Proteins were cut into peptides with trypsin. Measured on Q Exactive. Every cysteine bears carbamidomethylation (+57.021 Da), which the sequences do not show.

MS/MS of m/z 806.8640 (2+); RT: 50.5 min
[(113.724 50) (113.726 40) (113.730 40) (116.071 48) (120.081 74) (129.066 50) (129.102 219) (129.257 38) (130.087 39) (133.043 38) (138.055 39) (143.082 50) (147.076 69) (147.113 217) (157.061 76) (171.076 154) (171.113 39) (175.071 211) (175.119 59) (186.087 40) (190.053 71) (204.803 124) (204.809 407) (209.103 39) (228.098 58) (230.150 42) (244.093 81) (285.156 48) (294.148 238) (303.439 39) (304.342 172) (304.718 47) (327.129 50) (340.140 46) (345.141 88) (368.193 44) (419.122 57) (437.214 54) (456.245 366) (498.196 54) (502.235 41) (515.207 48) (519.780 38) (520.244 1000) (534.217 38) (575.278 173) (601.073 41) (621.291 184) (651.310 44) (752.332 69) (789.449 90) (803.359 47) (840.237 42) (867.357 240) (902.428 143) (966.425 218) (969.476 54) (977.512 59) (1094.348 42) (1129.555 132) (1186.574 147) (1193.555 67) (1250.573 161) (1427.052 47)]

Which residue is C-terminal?
Lysine [K].

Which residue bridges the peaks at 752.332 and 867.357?
The match is aspartate (D): gap 115.025, residue mass 115.027.

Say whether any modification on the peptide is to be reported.
Modified: yes (oxidation on M15).

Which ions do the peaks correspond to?
147.113 y1 | 294.148 y2 | 520.244 y4 | 621.291 y5 | 752.332 y6 | 867.357 y7 | 966.425 y8 | 1193.555 y11 | 1250.573 y12 | 175.071 b2 | 534.217 b7 | 129.102 y1-H2O | 130.087 y1-NH3 | 230.150 y2-CH4SO | 456.245 y4-CH4SO | 502.235 y4-H2O | 803.359 y7-CH4SO | 902.428 y8-CH4SO | 1129.555 y11-CH4SO | 1186.574 y12-CH4SO | 157.061 b2-H2O | 244.093 b3-H2O | 345.141 b4-H2O | 147.076 a2 | 171.113 internal-GL | 285.156 internal-GGGL

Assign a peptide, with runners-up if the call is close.
SSSTGGGLVDMTPEM[+15.9949]K - confident, 99%

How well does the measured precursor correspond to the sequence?
theoretical_mz=806.8633; error=+0.9 ppm.

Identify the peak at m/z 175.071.
m/z 175.071 is identified as b2, representing the first 2 residues (SS), charge 1+.

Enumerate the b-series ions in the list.
b2 and b7.